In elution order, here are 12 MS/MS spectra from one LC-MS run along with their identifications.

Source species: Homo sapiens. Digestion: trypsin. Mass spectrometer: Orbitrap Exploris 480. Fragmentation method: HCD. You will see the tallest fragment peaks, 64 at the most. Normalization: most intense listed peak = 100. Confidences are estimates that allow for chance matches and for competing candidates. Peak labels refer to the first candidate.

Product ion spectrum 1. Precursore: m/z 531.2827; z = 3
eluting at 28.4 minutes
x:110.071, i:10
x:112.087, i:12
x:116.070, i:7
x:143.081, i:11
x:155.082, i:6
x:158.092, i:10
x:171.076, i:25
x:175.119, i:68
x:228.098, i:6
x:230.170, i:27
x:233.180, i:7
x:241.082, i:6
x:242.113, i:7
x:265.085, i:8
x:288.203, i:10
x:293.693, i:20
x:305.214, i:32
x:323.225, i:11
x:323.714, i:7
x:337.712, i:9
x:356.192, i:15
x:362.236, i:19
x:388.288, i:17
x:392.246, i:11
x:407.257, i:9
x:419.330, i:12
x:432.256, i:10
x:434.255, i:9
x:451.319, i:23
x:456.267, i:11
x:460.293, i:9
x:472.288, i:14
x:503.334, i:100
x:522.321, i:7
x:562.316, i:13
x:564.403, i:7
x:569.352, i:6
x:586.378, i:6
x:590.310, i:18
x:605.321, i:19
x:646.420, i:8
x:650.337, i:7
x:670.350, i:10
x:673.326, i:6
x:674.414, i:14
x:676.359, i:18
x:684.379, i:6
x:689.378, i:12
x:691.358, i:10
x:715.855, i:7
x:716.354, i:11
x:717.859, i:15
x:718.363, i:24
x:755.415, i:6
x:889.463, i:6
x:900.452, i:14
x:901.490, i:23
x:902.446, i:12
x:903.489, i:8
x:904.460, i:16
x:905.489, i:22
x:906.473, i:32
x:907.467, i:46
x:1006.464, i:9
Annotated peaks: y1 = 175.119, y5 = 586.378, y5^2 = 293.693, y8 = 901.490, b1 = 434.255, b2 = 562.316, b3 = 691.358, b6 = 1006.464, y1-17 = 158.092, y4-17 = 456.267, y5-17 = 569.352, y6-17 = 684.379, y7-17 = 755.415, imm(R-17) = 112.087, tag ion = 305.214
Assignment: (+304.21)-EQEEADIAARR
Certainty: 99%
Bond coverage: 5 of 10 | Protein: Sorbin and SH3 domain-containing protein 1 (SORBS1, Q9BX66) | Location: 750-760 | Observed mass: 1590.826 Da

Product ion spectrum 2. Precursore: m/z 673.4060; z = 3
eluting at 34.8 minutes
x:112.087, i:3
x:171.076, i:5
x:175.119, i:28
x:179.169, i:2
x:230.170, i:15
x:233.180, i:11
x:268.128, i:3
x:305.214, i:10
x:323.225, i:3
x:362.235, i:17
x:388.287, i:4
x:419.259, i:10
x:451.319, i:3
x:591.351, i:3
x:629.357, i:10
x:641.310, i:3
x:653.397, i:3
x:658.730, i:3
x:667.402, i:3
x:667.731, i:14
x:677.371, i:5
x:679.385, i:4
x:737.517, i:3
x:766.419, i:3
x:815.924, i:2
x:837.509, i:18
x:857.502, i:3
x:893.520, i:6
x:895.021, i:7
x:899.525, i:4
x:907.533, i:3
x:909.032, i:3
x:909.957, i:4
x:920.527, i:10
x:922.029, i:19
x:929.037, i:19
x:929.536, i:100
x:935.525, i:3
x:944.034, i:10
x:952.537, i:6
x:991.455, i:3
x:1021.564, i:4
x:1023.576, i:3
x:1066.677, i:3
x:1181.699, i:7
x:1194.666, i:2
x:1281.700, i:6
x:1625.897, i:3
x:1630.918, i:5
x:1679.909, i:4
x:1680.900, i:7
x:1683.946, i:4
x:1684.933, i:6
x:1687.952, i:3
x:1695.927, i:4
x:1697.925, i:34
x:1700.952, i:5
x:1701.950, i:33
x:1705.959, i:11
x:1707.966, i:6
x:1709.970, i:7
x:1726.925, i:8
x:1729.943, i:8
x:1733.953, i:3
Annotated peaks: y1 = 175.119, y4 = 837.509, y4^2 = 419.259, y5 = 952.537, y7 = 1194.666, y8 = 1281.700, b1 = 737.517, b4 = 1066.677, b5 = 1181.699, b5^2 = 591.351, precursor-18^3 = 667.402, precursor-17^3 = 667.731, imm(R-17) = 112.087, tag ion = 305.214
Assignment: (+304.21)-K(+304.21)SLEDK(+304.21)TER
Certainty: 99%
Bond coverage: 5 of 8 | Protein: Prothrombin (F2, P00734) | Location: 345-353 | Observed mass: 2017.196 Da

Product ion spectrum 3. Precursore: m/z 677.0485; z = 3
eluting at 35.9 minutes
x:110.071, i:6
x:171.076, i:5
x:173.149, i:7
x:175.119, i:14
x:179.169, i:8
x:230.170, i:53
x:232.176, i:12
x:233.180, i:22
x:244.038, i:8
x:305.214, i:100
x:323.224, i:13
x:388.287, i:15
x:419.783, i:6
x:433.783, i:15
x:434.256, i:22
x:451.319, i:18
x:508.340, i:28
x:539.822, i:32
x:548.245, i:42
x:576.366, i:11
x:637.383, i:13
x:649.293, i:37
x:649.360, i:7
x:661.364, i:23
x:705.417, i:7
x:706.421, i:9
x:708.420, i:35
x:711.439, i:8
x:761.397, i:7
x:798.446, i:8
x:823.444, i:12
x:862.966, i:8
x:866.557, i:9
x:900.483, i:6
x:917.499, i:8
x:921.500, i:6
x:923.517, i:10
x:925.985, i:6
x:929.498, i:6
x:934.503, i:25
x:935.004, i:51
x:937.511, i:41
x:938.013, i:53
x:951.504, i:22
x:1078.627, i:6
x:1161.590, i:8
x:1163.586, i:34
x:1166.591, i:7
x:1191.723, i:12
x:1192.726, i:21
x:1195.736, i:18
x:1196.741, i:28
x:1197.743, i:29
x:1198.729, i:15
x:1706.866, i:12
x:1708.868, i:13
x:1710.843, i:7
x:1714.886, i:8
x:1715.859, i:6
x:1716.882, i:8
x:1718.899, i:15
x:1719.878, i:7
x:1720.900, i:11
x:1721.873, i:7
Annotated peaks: y1 = 451.319, y2 = 508.340, y3 = 637.383, y4 = 708.420, y5 = 823.444, y6 = 951.504, y8 = 1163.586, y9^2 = 798.446, b1 = 434.256, b2 = 866.557, b2^2 = 433.783, b4 = 1078.627, b4^2 = 539.822, b6^2 = 661.364, b8^2 = 761.397, tag ion = 305.214
Assignment: (+304.21)-EK(+304.21)PDQDAEGK(+304.21)
Certainty: 99%
Bond coverage: 8 of 9 | Protein: Brain acid soluble protein 1 (BASP1, P80723) | Location: 56-65 | Observed mass: 2028.124 Da

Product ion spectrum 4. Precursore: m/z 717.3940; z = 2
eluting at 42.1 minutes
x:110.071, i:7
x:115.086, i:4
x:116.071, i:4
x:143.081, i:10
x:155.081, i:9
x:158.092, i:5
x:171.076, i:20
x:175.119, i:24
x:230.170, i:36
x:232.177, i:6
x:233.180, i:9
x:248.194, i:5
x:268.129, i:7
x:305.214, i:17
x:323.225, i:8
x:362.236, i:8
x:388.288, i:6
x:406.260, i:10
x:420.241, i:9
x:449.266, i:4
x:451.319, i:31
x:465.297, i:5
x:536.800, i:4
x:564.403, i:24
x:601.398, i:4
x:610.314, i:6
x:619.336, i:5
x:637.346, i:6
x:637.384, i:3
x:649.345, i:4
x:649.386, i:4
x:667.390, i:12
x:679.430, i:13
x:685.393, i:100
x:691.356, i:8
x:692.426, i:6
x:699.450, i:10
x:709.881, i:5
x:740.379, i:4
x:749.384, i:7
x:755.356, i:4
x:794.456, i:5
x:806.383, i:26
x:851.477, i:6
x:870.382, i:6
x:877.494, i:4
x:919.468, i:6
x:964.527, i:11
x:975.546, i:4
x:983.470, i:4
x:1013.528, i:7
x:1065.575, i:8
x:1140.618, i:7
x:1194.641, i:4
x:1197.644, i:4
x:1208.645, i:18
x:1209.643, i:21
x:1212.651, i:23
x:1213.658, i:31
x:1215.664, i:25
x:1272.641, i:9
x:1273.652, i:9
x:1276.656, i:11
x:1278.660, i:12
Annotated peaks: y1 = 451.319, y2 = 564.403, y3 = 679.430, y4 = 794.456, b1 = 406.260, b4 = 755.356, b5 = 870.382, b6 = 983.470, y5-64 = 877.494, y6-64 = 964.527, b4-64 = 691.356, b5-64 = 806.383, b6-64 = 919.468, a2 = 465.297, precursor-64^2 = 685.393, tag ion = 305.214
Assignment: (+304.21)-TSM(+15.99)DDLK(+304.21)
Certainty: 90%
Bond coverage: 5 of 6 | Protein: Laminin subunit alpha-4 (LAMA4, Q16363) | Location: 850-856 | Observed mass: 1432.773 Da

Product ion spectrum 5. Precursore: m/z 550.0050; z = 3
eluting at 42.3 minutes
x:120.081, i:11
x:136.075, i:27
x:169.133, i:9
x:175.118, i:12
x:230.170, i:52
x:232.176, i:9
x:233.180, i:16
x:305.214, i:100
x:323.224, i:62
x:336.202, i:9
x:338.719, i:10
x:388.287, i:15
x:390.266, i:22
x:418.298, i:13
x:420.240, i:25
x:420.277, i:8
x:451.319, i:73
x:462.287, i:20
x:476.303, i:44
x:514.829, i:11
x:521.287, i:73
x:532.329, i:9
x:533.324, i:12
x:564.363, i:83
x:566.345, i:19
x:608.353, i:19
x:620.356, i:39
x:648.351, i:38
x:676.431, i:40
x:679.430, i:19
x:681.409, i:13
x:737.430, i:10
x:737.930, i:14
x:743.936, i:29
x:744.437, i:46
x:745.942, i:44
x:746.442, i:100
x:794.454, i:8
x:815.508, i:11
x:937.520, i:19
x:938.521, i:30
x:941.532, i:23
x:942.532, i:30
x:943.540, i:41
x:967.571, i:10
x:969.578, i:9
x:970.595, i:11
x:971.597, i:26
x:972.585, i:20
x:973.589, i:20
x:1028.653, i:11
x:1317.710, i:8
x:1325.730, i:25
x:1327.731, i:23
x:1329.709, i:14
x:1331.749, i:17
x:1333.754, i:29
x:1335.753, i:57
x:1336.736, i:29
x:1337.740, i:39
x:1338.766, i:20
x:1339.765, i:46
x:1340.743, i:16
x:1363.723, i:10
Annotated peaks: y1 = 451.319, y3 = 676.431, y3^2 = 338.719, y6 = 1028.653, y6^2 = 514.829, y7^2 = 564.363, b2 = 521.287, b3 = 620.356, b6 = 972.585, y4-17 = 815.508, tag ion = 305.214, b6 isotope = 973.589
Assignment: (+304.21)-TDVPVRPQK(+304.21)
Certainty: 95%
Bond coverage: 4 of 8 | Protein: Inter-alpha-trypsin inhibitor heavy chain H5 (ITIH5, Q86UX2) | Location: 543-551 | Observed mass: 1646.993 Da

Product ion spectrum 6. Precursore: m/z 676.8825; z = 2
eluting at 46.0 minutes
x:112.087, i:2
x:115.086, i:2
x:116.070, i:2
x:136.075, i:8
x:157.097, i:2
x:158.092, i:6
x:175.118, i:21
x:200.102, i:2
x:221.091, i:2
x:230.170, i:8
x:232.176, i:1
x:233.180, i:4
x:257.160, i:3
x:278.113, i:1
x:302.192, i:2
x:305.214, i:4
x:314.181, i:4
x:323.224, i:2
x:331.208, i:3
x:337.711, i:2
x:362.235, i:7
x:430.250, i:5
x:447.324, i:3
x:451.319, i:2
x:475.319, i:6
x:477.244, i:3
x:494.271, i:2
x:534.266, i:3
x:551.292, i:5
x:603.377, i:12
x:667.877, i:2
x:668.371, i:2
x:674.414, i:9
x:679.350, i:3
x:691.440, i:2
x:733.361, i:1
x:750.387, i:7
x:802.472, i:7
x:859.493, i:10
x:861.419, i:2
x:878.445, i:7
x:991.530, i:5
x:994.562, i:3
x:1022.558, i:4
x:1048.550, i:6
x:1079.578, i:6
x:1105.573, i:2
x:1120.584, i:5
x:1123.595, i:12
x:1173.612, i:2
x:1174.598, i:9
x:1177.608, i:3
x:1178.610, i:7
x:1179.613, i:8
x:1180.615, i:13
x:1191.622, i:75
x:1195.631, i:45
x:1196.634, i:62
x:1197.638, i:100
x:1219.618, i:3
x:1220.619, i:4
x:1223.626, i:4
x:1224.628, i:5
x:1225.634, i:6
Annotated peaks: y1 = 175.118, y3 = 331.208, y4 = 494.271, y5 = 551.292, y6 = 679.350, y7 = 750.387, y8 = 878.445, y9 = 991.530, b1 = 362.235, b2 = 475.319, b3 = 603.377, b4 = 674.414, b5 = 802.472, b6 = 859.493, b7 = 1022.558, b8 = 1079.578, y1-17 = 158.092, y2-17 = 257.160, y3-17 = 314.181, y4-17 = 477.244, y5-17 = 534.266, y7-17 = 733.361, y8-17 = 861.419, a2 = 447.324, a7 = 994.562, precursor-18^2 = 667.877, precursor-17^2 = 668.371, int GYG = 278.113, imm(R-17) = 112.087, imm(Y) = 136.075, tag ion = 305.214
Assignment: (+304.21)-GLQAQGYGVR
Certainty: 99%
Bond coverage: 9 of 9 | Observed mass: 1351.750 Da

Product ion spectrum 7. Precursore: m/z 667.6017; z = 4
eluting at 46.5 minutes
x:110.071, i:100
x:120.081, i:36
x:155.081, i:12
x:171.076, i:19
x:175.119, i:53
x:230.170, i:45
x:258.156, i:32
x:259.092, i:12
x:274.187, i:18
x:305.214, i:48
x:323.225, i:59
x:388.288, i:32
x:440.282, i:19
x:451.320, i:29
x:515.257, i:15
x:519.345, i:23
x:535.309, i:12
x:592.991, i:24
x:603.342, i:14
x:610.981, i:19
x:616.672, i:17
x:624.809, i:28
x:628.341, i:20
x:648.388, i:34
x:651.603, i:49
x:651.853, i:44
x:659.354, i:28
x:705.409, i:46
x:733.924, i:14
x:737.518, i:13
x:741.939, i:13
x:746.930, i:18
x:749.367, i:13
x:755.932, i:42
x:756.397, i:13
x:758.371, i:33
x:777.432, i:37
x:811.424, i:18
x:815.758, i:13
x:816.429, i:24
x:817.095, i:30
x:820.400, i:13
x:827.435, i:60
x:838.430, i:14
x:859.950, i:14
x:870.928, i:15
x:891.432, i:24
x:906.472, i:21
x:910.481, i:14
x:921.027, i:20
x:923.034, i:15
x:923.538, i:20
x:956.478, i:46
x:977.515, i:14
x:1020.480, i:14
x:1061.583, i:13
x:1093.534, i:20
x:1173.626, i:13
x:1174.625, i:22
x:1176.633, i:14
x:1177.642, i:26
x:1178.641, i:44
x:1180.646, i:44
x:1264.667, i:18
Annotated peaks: y1 = 175.119, y6 = 820.400, y7 = 891.432, y8 = 1020.480, b2 = 519.345, b3 = 648.388, b4 = 777.432, b5 = 906.472, b6 = 977.515, b7^2 = 705.409, b8^2 = 755.932, b10^3 = 592.991, b11^3 = 616.672, b12^3 = 659.354, b15^2 = 1173.626, y2-64 = 258.156, y4-64 = 515.257, y5-64 = 628.341, y6-64 = 756.397, y7-64 = 827.435, y8-64 = 956.478, y9-64 = 1093.534, b8-18^2 = 746.930, precursor-64^4 = 651.603, imm(H) = 110.071, tag ion = 305.214, precursor-64^4 isotope = 651.853
Assignment: (+304.21)-TLEEEAK(+304.21)THEAQIQEM(+15.99)R
Certainty: 99%
Bond coverage: 13 of 16 | Protein: Myosin-9 (MYH9, P35579) | Location: 1175-1191 | Observed mass: 2666.378 Da

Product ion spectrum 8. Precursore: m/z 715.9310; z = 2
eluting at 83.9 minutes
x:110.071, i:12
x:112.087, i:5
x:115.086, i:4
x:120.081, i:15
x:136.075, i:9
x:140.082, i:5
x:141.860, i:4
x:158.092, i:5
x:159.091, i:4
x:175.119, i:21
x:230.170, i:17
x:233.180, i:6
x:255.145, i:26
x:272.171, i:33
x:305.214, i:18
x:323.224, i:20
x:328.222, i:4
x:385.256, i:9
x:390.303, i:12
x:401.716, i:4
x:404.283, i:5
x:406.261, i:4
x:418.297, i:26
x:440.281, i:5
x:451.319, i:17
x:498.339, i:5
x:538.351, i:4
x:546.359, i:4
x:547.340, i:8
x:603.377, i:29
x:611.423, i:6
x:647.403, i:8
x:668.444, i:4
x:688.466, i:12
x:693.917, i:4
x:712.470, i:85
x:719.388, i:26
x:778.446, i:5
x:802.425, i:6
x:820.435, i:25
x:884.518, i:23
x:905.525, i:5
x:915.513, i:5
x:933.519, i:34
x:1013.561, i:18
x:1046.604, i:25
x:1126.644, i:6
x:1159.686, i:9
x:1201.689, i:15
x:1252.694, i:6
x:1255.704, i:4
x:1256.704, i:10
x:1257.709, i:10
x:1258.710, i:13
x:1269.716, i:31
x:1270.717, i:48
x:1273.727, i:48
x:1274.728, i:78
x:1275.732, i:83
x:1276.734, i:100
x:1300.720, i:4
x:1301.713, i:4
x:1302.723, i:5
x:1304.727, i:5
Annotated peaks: y1 = 175.119, y2 = 272.171, y3 = 385.256, y4 = 498.339, y5 = 611.423, y6 = 712.470, y8 = 884.518, y9 = 1013.561, b1 = 418.297, b2 = 547.340, b4 = 719.388, b5 = 820.435, b6 = 933.519, b7 = 1046.604, b8 = 1159.686, y1-17 = 158.092, y2-17 = 255.145, b5-18 = 802.425, b6-18 = 915.513, a1 = 390.303, a6 = 905.525, int TLI = 328.222, imm(R-17) = 112.087, tag ion = 305.214
Assignment: (+304.21)-LEGDTLIIPR
Certainty: 99%
Bond coverage: 8 of 9 | Protein: Basement membrane-specific heparan sulfate proteoglycan core protein (HSPG2, P98160) | Location: 3258-3267 | Observed mass: 1429.847 Da

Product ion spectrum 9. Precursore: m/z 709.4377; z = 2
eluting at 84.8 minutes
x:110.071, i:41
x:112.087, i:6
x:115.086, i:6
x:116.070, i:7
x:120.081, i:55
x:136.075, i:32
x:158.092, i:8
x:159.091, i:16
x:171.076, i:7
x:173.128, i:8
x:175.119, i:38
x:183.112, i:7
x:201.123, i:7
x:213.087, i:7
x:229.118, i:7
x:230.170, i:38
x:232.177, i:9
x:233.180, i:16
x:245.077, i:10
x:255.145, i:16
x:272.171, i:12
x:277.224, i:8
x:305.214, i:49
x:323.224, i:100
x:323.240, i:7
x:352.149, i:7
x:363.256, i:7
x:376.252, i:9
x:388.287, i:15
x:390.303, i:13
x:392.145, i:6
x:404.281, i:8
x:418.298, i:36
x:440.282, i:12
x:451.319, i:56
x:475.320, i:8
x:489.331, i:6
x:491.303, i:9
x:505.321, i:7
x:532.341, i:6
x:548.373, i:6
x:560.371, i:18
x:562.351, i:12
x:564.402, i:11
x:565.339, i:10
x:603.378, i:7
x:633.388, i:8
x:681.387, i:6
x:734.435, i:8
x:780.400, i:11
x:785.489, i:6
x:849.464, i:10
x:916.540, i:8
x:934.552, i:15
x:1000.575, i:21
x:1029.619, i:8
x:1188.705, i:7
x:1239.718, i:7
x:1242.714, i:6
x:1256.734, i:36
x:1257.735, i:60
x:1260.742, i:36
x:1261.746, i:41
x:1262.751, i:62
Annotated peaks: y1 = 175.119, y2 = 272.171, y7 = 785.489, y9 = 1000.575, b1 = 418.298, b3 = 633.388, b4 = 734.435, b6 = 934.552, y1-17 = 158.092, y2-17 = 255.145, b6-18 = 916.540, b7-18 = 1029.619, a1 = 390.303, imm(R-17) = 112.087, tag ion = 305.214
Assignment: (+304.21)-LSQTLSLVPR
Certainty: 99%
Bond coverage: 6 of 9 | Protein: Galactosylgalactosylxylosylprotein 3-beta-glucuronosyltransferase 3 (B3GAT3, O94766) | Location: 96-105 | Observed mass: 1416.861 Da

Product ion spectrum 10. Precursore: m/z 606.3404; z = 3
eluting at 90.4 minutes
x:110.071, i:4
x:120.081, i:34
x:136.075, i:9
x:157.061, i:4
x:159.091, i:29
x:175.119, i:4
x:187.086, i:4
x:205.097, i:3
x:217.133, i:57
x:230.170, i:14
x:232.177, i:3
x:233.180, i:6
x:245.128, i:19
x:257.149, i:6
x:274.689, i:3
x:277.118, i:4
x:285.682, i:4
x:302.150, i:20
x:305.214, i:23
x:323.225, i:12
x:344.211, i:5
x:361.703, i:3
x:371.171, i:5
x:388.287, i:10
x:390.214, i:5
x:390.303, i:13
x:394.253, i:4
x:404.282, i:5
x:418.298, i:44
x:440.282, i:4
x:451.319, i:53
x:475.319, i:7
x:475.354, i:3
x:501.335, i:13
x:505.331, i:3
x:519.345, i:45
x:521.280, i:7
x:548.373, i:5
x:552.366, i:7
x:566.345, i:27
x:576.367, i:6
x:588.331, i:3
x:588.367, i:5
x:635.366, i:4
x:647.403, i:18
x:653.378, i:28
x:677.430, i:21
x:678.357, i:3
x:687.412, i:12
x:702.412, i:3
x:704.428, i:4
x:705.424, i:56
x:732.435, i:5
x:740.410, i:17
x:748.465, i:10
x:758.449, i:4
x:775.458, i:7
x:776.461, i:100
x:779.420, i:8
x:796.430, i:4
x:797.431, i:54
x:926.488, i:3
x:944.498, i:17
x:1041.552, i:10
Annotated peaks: y1 = 451.319, y2 = 566.345, y3 = 653.378, y4 = 740.410, y5 = 797.431, y6 = 944.498, y7 = 1041.552, y7^2 = 521.280, b1 = 418.298, b2 = 519.345, b3 = 705.424, b4 = 776.461, y3-18 = 635.366, y4-18^2 = 361.703, y5-18 = 779.420, y5-18^2 = 390.214, y6-18 = 926.488, b2-18 = 501.335, b3-18 = 687.412, b4-18 = 758.449, a1 = 390.303, a3 = 677.430, a4 = 748.465, int FG = 205.097, int PF-28 = 217.133, int PF = 245.128, int PFG = 302.150, imm(F) = 120.081, imm(W) = 159.091, tag ion = 305.214
Assignment: (+304.21)-ITWAPFGSSDK(+304.21)
Certainty: 99%
Bond coverage: 10 of 10 | Protein: Collagen alpha-1(XII) chain (COL12A1, Q99715) | Location: 1687-1697 | Observed mass: 1815.999 Da

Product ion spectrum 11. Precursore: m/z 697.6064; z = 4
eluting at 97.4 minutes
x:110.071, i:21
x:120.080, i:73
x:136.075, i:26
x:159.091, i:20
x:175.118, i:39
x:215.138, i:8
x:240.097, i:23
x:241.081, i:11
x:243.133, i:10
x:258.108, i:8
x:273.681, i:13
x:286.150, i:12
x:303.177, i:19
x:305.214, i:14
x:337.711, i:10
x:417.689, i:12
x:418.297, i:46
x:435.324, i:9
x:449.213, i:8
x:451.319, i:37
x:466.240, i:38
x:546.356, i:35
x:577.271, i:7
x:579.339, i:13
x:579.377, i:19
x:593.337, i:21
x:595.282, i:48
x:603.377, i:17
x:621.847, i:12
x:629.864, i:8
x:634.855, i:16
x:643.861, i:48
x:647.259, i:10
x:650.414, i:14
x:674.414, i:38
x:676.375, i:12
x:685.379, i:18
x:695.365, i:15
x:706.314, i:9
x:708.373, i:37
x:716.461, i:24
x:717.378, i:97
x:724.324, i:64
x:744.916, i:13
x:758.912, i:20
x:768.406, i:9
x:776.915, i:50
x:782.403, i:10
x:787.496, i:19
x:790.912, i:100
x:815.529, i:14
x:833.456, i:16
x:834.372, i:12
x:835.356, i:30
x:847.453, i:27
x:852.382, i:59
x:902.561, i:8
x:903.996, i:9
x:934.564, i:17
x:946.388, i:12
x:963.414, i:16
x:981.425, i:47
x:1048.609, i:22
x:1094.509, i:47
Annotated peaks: y1 = 175.118, y2 = 303.177, y3 = 466.240, y4 = 595.282, y5 = 724.324, y6 = 852.382, y7 = 981.425, y8 = 1094.509, b1 = 418.297, b2 = 546.356, b3 = 674.414, b4 = 787.496, b5 = 934.564, b6 = 1048.609, b7^2 = 593.337, b8^2 = 643.861, b9^2 = 717.378, b10^2 = 790.912, b11^2 = 847.453, b12^2 = 903.996, y2-17 = 286.150, y3-17 = 449.213, y4-18 = 577.271, y5-18 = 706.314, y6-18 = 834.372, y6-17 = 835.356, y6-18^2 = 417.689, y7-18 = 963.414, b8-18^2 = 634.855, b9-18^2 = 708.373, b10-17^2 = 782.403, int LE-28 = 215.138, int EQ-18 = 240.097, int LE = 243.133, int EQ = 258.108, imm(H) = 110.071, imm(F) = 120.080, imm(Y) = 136.075, tag ion = 305.214
Assignment: (+304.21)-LQQLFNHTM(+15.99)FILEQEEYQR
Certainty: 99%
Bond coverage: 18 of 18 | Observed mass: 2786.396 Da

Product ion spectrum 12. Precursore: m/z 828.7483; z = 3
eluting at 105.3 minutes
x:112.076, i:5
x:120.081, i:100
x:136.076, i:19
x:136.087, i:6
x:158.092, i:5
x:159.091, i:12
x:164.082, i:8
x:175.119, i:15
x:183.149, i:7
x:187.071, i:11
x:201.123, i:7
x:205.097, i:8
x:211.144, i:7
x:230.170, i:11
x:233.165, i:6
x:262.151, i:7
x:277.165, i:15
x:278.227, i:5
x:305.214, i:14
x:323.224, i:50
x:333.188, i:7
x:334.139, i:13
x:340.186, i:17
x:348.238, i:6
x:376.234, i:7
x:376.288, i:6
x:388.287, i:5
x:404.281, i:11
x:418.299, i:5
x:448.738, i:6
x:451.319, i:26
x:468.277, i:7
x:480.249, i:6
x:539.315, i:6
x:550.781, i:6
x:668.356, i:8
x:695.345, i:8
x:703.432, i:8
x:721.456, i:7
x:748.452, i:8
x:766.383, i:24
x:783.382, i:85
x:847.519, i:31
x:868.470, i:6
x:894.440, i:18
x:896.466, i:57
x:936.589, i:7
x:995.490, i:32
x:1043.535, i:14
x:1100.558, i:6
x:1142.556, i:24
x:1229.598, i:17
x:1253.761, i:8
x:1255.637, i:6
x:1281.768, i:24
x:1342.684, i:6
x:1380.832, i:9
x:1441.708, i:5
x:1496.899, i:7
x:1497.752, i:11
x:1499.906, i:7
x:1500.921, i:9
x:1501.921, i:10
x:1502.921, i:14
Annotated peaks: y1 = 175.119, y2 = 262.151, y3 = 333.188, y6 = 695.345, y7 = 766.383, y8 = 894.440, y9 = 995.490, y10 = 1142.556, y11 = 1255.637, y13 = 1441.708, b1 = 468.277, b2 = 539.315, b3 = 668.356, b4 = 783.382, b5 = 896.466, b6 = 1043.535, b7 = 1100.558, b8 = 1229.598, b9 = 1342.684, y1-17 = 158.092, a5 = 868.470, int GE = 187.071, int FG = 205.097, int FGE = 334.139, imm(F) = 120.081, imm(Y) = 136.076, tag ion = 305.214
Assignment: (+304.21)-YAEDIFGELFTQANTFASR
Certainty: 99%
Bond coverage: 16 of 18 | Protein: Actin-binding protein WASF2 (WASF2, Q9Y6W5) | Location: 46-64 | Observed mass: 2483.223 Da